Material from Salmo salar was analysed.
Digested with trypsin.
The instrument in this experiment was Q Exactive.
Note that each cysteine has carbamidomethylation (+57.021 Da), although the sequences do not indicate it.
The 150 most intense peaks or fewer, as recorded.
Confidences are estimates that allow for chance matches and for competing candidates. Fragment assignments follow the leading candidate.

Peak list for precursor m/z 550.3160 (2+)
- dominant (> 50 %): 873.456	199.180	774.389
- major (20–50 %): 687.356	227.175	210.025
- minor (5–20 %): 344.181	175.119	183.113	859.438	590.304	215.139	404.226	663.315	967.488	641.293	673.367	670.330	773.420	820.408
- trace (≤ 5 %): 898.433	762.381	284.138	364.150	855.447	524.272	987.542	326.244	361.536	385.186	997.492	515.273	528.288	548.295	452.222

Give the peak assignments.
y1 +R (175.119), y3 +TQ (404.226), y4 +W (590.304), y5 +P (687.356), y5^2 (344.181), y6 +S (774.389), y7 +V (873.456), b2 +LI (227.175), b3 +V (326.244), y5-NH3 (670.330), y7-H2O (855.447), a2 (199.180), int PW (284.138), int PWT (385.186)

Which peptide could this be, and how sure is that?
1. LIVSPWTQR (confidence 0.99)